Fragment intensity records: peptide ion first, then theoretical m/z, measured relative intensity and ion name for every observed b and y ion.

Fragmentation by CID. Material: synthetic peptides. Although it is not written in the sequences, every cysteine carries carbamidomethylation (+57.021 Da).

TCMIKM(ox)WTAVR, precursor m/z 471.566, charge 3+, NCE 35
175.119,0.050 "y1"
223.640,0.010 "y4^2+"
262.086,0.280 "b2"
274.187,0.050 "y2"
316.679,0.010 "y5^2+"
345.224,0.240 "y3"
390.197,0.060 "y6^2+"
391.174,0.030 "b6^2+"
393.126,0.100 "b3"
446.272,0.190 "y4"
454.245,0.420 "y7^2+"
484.214,0.060 "b7^2+"
506.210,0.080 "b4"
510.787,0.400 "y8^2+"
534.737,0.130 "b8^2+"
570.256,0.040 "b9^2+"
576.307,1.000 "y9^2+"
619.790,0.010 "b10^2+"
632.352,0.100 "y5"
634.305,0.080 "b5"
656.322,0.180 "y10^2+"
779.387,0.040 "y6"
781.341,0.020 "b6"
907.482,0.010 "y7"

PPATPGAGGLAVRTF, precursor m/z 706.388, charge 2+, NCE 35
266.150,0.050 "b3"
267.134,0.010 "y2"
367.198,0.160 "b4"
410.737,0.010 "y8^2+"
423.235,0.040 "y3"
521.272,0.010 "b6"
522.303,0.040 "y4"
523.293,0.280 "y11^2+"
573.325,0.190 "b13^2+"
592.309,0.030 "b7"
593.341,0.070 "y5"
623.849,0.170 "b14^2+"
649.330,0.190 "b8"
657.862,0.180 "y14^2+"
763.446,0.040 "y7"
819.436,0.030 "b10"
820.468,0.150 "y8"
890.473,0.030 "b11"
891.505,0.060 "y9"
948.526,0.090 "y10"
989.541,0.030 "b12"
1045.579,1.000 "y11"
1146.627,0.120 "y12"
1217.664,0.090 "y13"
1314.716,0.070 "y14"

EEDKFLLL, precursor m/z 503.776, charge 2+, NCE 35
245.186,1.000 "y2"
259.092,0.061 "b2"
358.270,0.121 "y3"
374.119,0.151 "b3"
438.229,0.242 "b7^2+"
439.255,0.091 "y7^2+"
633.433,0.091 "y5"
748.460,0.182 "y6"
762.367,0.121 "b6"
875.451,0.364 "b7"

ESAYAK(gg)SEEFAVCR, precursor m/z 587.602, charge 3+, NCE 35
175.119,0.030 "y1"
217.082,0.040 "b2"
253.131,0.020 "y4^2+"
288.119,0.040 "b3"
326.665,0.160 "y5^2+"
335.150,0.210 "y2"
382.682,0.020 "b6^2+"
391.187,0.030 "y6^2+"
434.218,0.560 "y3"
451.182,0.040 "b4"
455.708,0.070 "y7^2+"
490.720,0.040 "b8^2+"
499.224,0.210 "y8^2+"
505.255,0.500 "y4"
522.219,0.190 "b5"
555.241,0.070 "b9^2+"
620.293,0.470 "y9^2+"
628.775,0.070 "b10^2+"
652.324,0.300 "y5"
655.812,1.000 "y10^2+"
664.294,0.070 "b11^2+"
713.828,0.090 "b12^2+"
737.343,0.150 "y11^2+"
764.357,0.040 "b6"
772.862,0.100 "y12^2+"
781.366,0.180 "y6"
793.843,0.030 "b13^2+"
816.378,0.040 "y13^2+"
910.409,0.010 "y7"
997.441,0.020 "y8"
1310.616,0.010 "y10"

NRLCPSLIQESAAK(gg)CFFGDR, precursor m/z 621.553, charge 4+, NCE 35
247.622,0.020 "y4^2+"
271.151,0.040 "b2"
272.637,0.030 "b4^2+"
290.146,0.010 "y2"
321.163,0.030 "b5^2+"
347.167,0.130 "y3"
348.496,0.030 "y7^3+"
364.679,0.130 "b6^2+"
372.175,0.030 "y8^3+"
384.235,0.030 "b3"
395.854,0.090 "y9^3+"
401.171,0.070 "y6^2+"
421.221,0.220 "b7^2+"
424.865,0.040 "y10^3+"
467.879,0.020 "y11^3+"
477.763,0.700 "b8^2+"
494.236,0.220 "y4"
510.565,0.170 "y12^3+"
522.240,0.280 "y7^2+"
541.792,0.250 "b9^2+"
544.266,0.270 "b4"
548.260,0.130 "y13^3+"
557.759,0.300 "y8^2+"
561.626,0.120 "b14^3+"
585.954,0.190 "y14^3+"
593.277,0.410 "y9^2+"
606.314,0.290 "b10^2+"
614.965,0.060 "y15^3+"
636.793,0.390 "y10^2+"
641.304,0.190 "y5"
647.316,0.340 "y16^3+"
649.830,0.080 "b11^2+"
663.993,0.110 "b16^3+"
685.348,0.120 "b12^2+"
700.659,0.020 "y17^3+"
701.314,0.600 "y11^2+"
713.015,0.120 "b17^3+"
720.867,0.150 "b13^2+"
728.351,0.100 "b6"
732.023,0.050 "b18^3+"
738.354,0.110 "y18^3+"
765.344,1.000 "y12^2+"
770.365,0.070 "b19^3+"
790.388,0.090 "y19^3+"
801.335,0.120 "y6"
821.886,0.460 "y13^2+"
841.435,0.340 "b7"
878.428,0.210 "y14^2+"
921.951,0.090 "b15^2+"
954.519,0.070 "b8"
970.470,0.120 "y16^2+"
995.485,0.040 "b16^2+"
1043.473,0.040 "y7"
1097.530,0.010 "b18^2+"

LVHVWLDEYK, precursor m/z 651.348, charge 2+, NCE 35
213.160,0.010 "b2"
310.176,0.090 "y2"
350.219,0.170 "b3"
439.219,0.080 "y3"
449.287,0.110 "b4"
476.742,0.010 "y7^2+"
496.764,0.010 "b8^2+"
545.272,1.000 "y8^2+"
554.246,0.050 "y4"
578.295,0.020 "b9^2+"
594.806,0.070 "y9^2+"
635.366,0.080 "b5"
667.330,0.060 "y5"
748.450,0.040 "b6"
853.409,0.360 "y6"
863.477,0.070 "b7"
952.477,0.240 "y7"
992.520,0.130 "b8"
1089.536,0.090 "y8"
1155.583,0.050 "b9"

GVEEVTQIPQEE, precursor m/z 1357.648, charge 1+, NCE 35
502.214,0.070 "y4"
514.251,0.020 "b5"
615.298,0.090 "y5"
743.357,0.090 "y6"
844.405,0.030 "y7"
856.441,1.000 "b8"
1081.552,0.030 "b10"
1210.595,0.180 "b11"

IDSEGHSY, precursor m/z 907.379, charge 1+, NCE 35
406.172,0.160 "y3"
445.193,0.120 "b4"
463.194,0.150 "y4"
592.236,0.060 "y5"
639.273,1.000 "b6"
679.268,0.670 "y6"
726.305,0.900 "b7"
794.295,0.060 "y7"

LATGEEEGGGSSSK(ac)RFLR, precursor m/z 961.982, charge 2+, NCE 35
288.203,0.040 "y2"
435.271,0.160 "y3"
472.240,0.030 "b5"
540.301,0.030 "y9^2+"
568.812,0.030 "y10^2+"
591.373,0.050 "y4"
597.323,1.000 "y11^2+"
601.283,0.020 "b6"
661.844,0.750 "y12^2+"
666.799,0.020 "b14^2+"
726.365,0.720 "y13^2+"
730.325,0.050 "b7"
744.850,0.150 "b15^2+"
761.478,0.080 "y5"
787.347,0.050 "b8"
790.887,0.080 "y14^2+"
818.384,0.030 "b16^2+"
819.398,0.160 "y15^2+"
844.368,0.020 "b9"
848.510,0.090 "y6"
869.921,0.390 "y16^2+"
874.926,0.050 "b17^2+"
901.390,0.050 "b10"
905.440,0.170 "y17^2+"
935.542,0.170 "y7"
988.422,0.040 "b11"
1022.574,0.040 "y8"
1075.454,0.010 "b12"
1079.596,0.030 "y9"
1136.617,0.050 "y10"
1162.486,0.020 "b13"
1193.639,0.230 "y11"
1322.681,0.040 "y12"
1451.724,0.030 "y13"
1488.693,0.120 "b15"
1635.761,0.060 "b16"
1748.845,0.340 "b17"

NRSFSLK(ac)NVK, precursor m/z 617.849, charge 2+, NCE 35
246.181,0.160 "y2"
271.151,0.120 "b2"
353.188,0.020 "b6^2+"
358.183,0.050 "b3"
360.224,0.260 "y3"
438.240,0.240 "b7^2+"
495.262,0.210 "b8^2+"
505.252,0.230 "b4"
530.330,0.280 "y4"
544.796,0.480 "b9^2+"
560.827,0.040 "y9^2+"
592.284,0.190 "b5"
643.414,0.120 "y5"
705.368,0.580 "b6"
730.446,0.160 "y6"
875.473,1.000 "b7"
877.514,0.130 "y7"
964.546,0.370 "y8"
989.516,0.880 "b8"
1088.585,0.890 "b9"

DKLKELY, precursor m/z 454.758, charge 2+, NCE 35
182.081,0.470 "y1"
243.158,0.030 "b4^2+"
244.129,0.140 "b2"
295.165,0.130 "y2"
307.679,0.010 "b5^2+"
333.197,0.010 "y5^2+"
357.213,0.160 "b3"
364.221,0.200 "b6^2+"
397.245,1.000 "y6^2+"
424.208,0.050 "y3"
485.308,0.100 "b4"
552.303,0.310 "y4"
614.351,0.100 "b5"
665.387,0.800 "y5"
727.435,0.450 "b6"

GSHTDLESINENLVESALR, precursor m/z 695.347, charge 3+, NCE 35
282.120,0.020 "b3"
288.203,0.090 "y2"
337.695,0.030 "y6^2+"
359.240,0.090 "y3"
370.664,0.020 "b7^2+"
414.180,0.030 "b8^2+"
446.272,0.290 "y4"
451.259,0.070 "y8^2+"
470.722,0.040 "b9^2+"
498.194,0.020 "b5"
515.780,0.060 "y9^2+"
527.744,0.090 "b10^2+"
572.801,0.130 "y10^2+"
575.315,0.630 "y5"
592.265,0.170 "b11^2+"
611.278,0.100 "b6"
629.344,0.130 "y11^2+"
649.286,0.280 "b12^2+"
672.859,0.220 "y12^2+"
674.383,1.000 "y6"
705.828,0.130 "b13^2+"
737.381,0.170 "y13^2+"
740.321,0.100 "b7"
755.363,0.390 "b14^2+"
787.467,0.160 "y7"
793.923,0.070 "y14^2+"
819.884,0.230 "b15^2+"
827.353,0.070 "b8"
851.436,0.070 "y15^2+"
863.400,0.170 "b16^2+"
898.919,0.090 "b17^2+"
901.510,0.170 "y8"
940.437,0.140 "b9"
955.461,0.120 "b18^2+"
970.490,0.030 "y17^2+"
1030.553,0.040 "y9"
1054.480,0.030 "b10"
1144.596,0.080 "y10"
1183.523,0.020 "b11"
1297.566,0.020 "b12"

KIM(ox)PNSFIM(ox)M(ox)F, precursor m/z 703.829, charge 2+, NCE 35
242.186,0.020 "b2"
313.122,0.190 "y2"
389.222,0.330 "b3"
460.157,0.380 "y3"
474.255,0.010 "b8^2+"
486.274,0.010 "b4"
547.772,0.150 "b9^2+"
573.241,0.180 "y4"
600.317,0.110 "b5"
621.290,1.000 "b10^2+"
687.349,0.230 "b6"
720.310,0.080 "y5"
807.342,0.090 "y6"
834.418,0.210 "b7"
921.384,0.020 "y7"
947.502,0.470 "b8"
1018.437,0.560 "y8"
1094.537,0.320 "b9"
1165.473,0.060 "y9"
1241.573,0.020 "b10"
1278.557,0.030 "y10"

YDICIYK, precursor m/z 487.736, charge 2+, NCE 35
147.113,0.020 "y1"
279.098,0.350 "b2"
310.176,0.120 "y2"
348.691,0.030 "y5^2+"
392.182,0.050 "b3"
423.260,0.060 "y3"
552.212,0.030 "b4"
583.291,0.300 "y4"
665.296,0.060 "b5"
696.375,1.000 "y5"
811.402,0.280 "y6"
828.360,0.070 "b6"